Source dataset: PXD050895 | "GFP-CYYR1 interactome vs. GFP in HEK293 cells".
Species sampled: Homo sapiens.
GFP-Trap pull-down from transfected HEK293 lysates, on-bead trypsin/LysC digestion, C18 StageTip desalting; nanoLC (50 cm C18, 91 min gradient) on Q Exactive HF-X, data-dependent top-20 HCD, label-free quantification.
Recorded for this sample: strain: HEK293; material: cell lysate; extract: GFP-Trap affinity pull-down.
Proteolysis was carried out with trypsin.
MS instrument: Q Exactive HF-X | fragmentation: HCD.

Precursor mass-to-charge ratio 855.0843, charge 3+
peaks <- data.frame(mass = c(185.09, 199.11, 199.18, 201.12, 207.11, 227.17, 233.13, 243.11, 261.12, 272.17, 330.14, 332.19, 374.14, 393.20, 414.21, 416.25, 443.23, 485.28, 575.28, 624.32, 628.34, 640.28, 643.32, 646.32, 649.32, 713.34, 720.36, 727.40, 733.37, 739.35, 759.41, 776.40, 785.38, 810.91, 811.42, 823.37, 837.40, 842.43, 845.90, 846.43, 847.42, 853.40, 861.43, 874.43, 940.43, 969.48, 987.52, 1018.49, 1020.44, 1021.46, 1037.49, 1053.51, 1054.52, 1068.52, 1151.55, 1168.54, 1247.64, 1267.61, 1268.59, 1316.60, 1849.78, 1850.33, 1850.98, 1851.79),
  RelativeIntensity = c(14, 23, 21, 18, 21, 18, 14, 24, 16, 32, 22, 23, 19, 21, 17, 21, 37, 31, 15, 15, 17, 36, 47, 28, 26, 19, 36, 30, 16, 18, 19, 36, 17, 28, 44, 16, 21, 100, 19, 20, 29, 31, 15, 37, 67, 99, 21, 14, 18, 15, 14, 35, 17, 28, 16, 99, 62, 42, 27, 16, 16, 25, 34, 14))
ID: RAAETVVDPEM[Oxidation]TPYLDIANQTGR, 99%
Modifications: oxidation on M11; Formula: C108H175N31O39S; Calculated monoisotopic mass: 2562.2384 Da; Intensity explained: 31%; Cleavages seen: 11 of 22; Neutral mass: 2562.231 Da
Identified fragments: internal PEM[Oxidation] (374.14) | y4-H2O (443.23) | y5 (575.28) | y11 2+ (624.32) | b6 (628.34) | y6 (646.32) | b7 (727.40) | y13-H2O 2+ (739.35) | y7 (759.41) | b8 (842.43) | y8 (874.43) | y9 (987.52) | b10 (1068.52) | y21 2+ (1168.54) | y11 (1247.64) | b12 (1316.60)